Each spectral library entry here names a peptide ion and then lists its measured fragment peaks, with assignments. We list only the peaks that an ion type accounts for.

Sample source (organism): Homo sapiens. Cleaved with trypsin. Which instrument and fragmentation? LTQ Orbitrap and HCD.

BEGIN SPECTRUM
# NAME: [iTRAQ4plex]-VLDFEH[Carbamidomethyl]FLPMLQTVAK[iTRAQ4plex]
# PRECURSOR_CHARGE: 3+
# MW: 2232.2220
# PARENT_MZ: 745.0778
m/z (Th), Rel. Int., assignment
110.071, 192, Imm-H
120.081, 234, Imm-F
201.106, 111, PM-CO internal
229.100, 118, PM internal
244.180, 68, b1
291.216, 639, y1
306.118, 48, EH[Carbamidomethyl]-H2O internal
324.131, 67, EH[Carbamidomethyl] internal
342.156, 46, H[Carbamidomethyl]F internal
342.185, 49, LPM internal
357.265, 48, b2
362.255, 693, y2
461.323, 301, y3
462.741, 72, b6-H2O^2+
470.244, 63, PMLQ internal
471.199, 140, FEH[Carbamidomethyl] internal
471.745, 1000, b6^2+
472.291, 739, b3
545.280, 163, b7^2+
562.370, 294, y4
601.821, 98, b8^2+
619.359, 122, b4
650.349, 53, b9^2+
672.414, 61, y5-H2O
673.403, 147, y5-NH3
690.431, 115, y5
720.406, 57, a5
748.403, 762, b5
803.513, 101, y6
1031.605, 82, y8
END SPECTRUM
Confidence: strong

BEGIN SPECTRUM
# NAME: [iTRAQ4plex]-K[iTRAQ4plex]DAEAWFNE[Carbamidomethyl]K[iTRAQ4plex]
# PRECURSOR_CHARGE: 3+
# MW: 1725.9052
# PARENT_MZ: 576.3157
m/z (Th), Rel. Int., assignment
120.081, 450, Imm-F
145.108, 380, tag ion
159.091, 163, Imm-W
266.669, 254, b2^2+
291.214, 1000, y1
302.189, 145, b3^2+
366.708, 230, b4^2+
402.227, 127, b5^2+
459.265, 205, y2-H2O
477.280, 188, y2
532.333, 104, b2
589.294, 140, y8-H2O^2+
591.325, 204, y3
738.390, 254, y4
803.451, 112, b5
END SPECTRUM
Confidence: strong